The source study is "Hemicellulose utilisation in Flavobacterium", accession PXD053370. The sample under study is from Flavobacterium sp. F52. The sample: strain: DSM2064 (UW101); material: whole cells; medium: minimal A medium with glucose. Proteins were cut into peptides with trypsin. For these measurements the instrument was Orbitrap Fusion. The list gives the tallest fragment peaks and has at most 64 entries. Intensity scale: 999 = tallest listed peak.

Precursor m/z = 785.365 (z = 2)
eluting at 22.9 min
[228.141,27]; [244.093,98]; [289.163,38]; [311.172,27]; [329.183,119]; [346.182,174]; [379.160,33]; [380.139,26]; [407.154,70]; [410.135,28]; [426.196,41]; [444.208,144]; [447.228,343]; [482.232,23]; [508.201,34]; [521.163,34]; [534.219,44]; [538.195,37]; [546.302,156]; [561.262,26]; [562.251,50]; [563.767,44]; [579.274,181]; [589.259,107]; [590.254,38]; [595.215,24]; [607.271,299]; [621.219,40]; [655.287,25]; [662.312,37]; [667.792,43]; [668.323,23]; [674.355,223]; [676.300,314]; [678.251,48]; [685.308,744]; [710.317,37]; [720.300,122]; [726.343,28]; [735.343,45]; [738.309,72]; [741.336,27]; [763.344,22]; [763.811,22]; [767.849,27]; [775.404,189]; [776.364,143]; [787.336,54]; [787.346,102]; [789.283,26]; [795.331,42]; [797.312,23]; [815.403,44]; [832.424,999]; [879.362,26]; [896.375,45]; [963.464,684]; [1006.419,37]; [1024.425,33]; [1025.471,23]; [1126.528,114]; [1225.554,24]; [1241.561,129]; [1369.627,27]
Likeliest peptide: TVQDYMGTQVTGGGR
Assignment confidence: moderate
Runners-up: TVQDYMGTQVTGNR [very weak]
Different peptides fit this precursor.
Peak assignments, assuming the first: int QD = 244.09; y3 = 289.16; b3-H2O = 311.17; b3 = 329.18; y4 = 346.18; int QDY = 407.15; int DYM = 410.14; b4-H2O = 426.20; b4 = 444.21; y5 = 447.23; y10++ = 482.23; int QDYM = 538.20; y6 = 546.30; y11++ = 563.77; a5 = 579.27; b5-H2O = 589.26; b5 = 607.27; y7 = 674.36; y13-H2O++ = 676.30; y13++ = 685.31; a6 = 710.32; b6-H2O = 720.30; b6 = 738.31; y8 = 775.40; precursor-H2O++ = 776.36; b7 = 795.33; y9-NH3 = 815.40; y9 = 832.42; b8-NH3 = 879.36; b8 = 896.38; y10 = 963.46; b9-H2O = 1006.42; b9 = 1024.43; y11 = 1126.53; y12 = 1241.56; y13 = 1369.63